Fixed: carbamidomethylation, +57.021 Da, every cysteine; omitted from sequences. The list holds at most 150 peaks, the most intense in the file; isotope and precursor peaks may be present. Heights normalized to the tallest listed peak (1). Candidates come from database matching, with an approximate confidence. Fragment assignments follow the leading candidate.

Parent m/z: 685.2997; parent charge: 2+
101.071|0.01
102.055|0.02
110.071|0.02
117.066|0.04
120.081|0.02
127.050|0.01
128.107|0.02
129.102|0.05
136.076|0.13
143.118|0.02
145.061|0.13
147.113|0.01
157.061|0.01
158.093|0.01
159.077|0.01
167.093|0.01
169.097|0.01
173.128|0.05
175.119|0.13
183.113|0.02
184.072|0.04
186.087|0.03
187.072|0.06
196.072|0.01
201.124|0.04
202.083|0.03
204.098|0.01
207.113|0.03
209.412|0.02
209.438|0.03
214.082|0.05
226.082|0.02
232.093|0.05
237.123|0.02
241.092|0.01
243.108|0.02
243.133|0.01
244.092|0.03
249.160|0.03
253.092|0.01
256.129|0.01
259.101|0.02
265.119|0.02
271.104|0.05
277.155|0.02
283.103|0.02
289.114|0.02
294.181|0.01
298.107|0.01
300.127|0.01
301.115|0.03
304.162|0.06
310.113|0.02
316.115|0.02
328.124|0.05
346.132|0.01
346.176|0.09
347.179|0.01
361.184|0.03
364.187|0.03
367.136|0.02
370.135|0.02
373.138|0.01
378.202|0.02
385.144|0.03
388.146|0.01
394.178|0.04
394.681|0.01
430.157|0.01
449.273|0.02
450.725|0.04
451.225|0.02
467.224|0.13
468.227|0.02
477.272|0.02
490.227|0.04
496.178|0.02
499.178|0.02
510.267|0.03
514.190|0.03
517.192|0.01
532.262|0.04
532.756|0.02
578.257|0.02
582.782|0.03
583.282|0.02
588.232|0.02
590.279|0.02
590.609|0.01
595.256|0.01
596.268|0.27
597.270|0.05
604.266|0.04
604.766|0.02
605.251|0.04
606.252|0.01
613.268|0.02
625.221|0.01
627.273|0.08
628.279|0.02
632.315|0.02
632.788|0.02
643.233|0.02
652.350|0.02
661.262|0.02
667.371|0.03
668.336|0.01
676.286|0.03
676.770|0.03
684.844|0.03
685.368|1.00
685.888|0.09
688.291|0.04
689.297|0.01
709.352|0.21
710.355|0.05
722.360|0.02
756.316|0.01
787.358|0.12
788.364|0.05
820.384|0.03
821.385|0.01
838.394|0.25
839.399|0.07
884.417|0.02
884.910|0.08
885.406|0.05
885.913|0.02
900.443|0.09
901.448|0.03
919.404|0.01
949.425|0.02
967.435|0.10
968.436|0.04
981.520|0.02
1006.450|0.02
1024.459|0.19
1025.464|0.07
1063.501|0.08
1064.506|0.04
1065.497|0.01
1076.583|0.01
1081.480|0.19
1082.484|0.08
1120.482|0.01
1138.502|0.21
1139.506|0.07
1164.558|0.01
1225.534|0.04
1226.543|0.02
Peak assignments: 175.119 y1; 304.162 y2; 467.224 y3; 596.268 y4; 709.352 y5; 838.394 y6; 967.435 y7; 1024.459 y8; 1081.480 y9; 1138.502 y10; 1225.534 y11; 613.268 y11++; 145.061 b2; 232.093 b3; 289.114 b4; 346.132 b5; 158.093 y1-NH3; 578.257 y4-H2O; 820.384 y6-H2O; 949.425 y7-H2O; 1006.450 y8-H2O; 1120.482 y10-H2O; 604.266 y11-H2O++; 127.050 b2-H2O; 214.082 b3-H2O; 271.104 b4-H2O; 328.124 b5-H2O; 385.144 b6-H2O; 514.190 b7-H2O; 643.233 b8-H2O; 756.316 b9-H2O; 117.066 a2; 204.098 a3; 676.286 precursor-H2O++; 159.077 int. GE-CO; 184.072 int. GSG-H2O; 187.072 int. GE; 202.083 int. GSG; 226.082 int. GGE-H2O; 243.133 int. EI; 244.092 int. GGE; 301.115 int. GGGE; 316.115 int. GEE; 373.138 int. GGEE; 102.055 imm. E; 136.076 imm. Y; 468.227 y3 iso1; 597.270 y4 iso1; 604.766 y11-H2O++ iso1; 710.355 y5 iso1; 821.385 y6-H2O iso1; 839.399 y6 iso1; 968.436 y7 iso1; 1025.464 y8 iso1; 1082.484 y9 iso1; 1139.506 y10 iso1; 1226.543 y11 iso1
Possible identities:
- SGSGGGEEIEYER [0.99]
Formula: C55H84N16O25
Calculated mass: 1368.5794 Da
Precursor mass error: +4.0 ppm
Backbone bonds with an ion: 11 of 12
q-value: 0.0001
Protein match: Micronemal protein 6 (MIC6, Q9XYH7)
Protein positions: 315-327
Protein's organism: Toxoplasma gondii
Stretches of unproven order: S1-G2

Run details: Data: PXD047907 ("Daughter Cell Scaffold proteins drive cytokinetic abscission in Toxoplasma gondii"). The sample material stems from Toxoplasma gondii GT1. Digestion protease: trypsin. Which instrument? Q Exactive.